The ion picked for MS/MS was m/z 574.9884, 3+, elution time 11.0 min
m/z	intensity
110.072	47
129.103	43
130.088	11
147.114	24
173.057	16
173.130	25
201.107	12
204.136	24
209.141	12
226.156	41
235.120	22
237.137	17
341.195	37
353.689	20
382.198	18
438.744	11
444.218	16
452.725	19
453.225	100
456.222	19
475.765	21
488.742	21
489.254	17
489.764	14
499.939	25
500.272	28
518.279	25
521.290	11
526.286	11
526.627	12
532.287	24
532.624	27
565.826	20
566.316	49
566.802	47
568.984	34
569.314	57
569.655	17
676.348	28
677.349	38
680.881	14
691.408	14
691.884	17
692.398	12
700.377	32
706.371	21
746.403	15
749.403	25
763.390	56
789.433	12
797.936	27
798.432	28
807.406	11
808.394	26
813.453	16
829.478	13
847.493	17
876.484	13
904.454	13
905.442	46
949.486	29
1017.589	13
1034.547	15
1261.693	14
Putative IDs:
* KPHVNIGTIGHIDHGK (prob. 99%)
Formula: C76H123N25O21; Explained intensity: 50%; Backbone bonds with an ion: 13 of 15; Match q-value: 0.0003; Source protein: Elongation factor Tu (tuf, A0A4P6HN18); Precursor neutral mass: 1721.943 Da; Residues whose order the peaks leave open: N5-I6, G7-T8
What each peak is:
m/z 569.31: y5
m/z 763.39: y7
m/z 110.07: Imm-H
m/z 129.10: y1-H2O
m/z 226.16: b2
m/z 341.20: y3
m/z 568.98: precursor-H2O+++
m/z 798.43: y15++ iso1
m/z 500.27: y14+++ iso1
m/z 532.62: y15+++ iso1
m/z 797.94: y15++
m/z 499.94: y14+++
m/z 749.40: y14++
m/z 204.14: y2
m/z 147.11: y1
m/z 532.29: y15+++
m/z 706.37: y6
m/z 353.69: y6++
m/z 456.22: y4
m/z 382.20: y7++
m/z 847.49: b8
m/z 691.88: b13++
m/z 1034.55: y10
m/z 1261.69: y12
m/z 680.88: y13++
m/z 829.48: b8-H2O
m/z 876.48: y8
m/z 1017.59: b10
m/z 789.43: y15-NH3++
m/z 438.74: y8++
m/z 130.09: y1-NH3

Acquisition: Peptides were generated by digestion with trypsin. Acquisition: HCD on Orbitrap Exploris 480.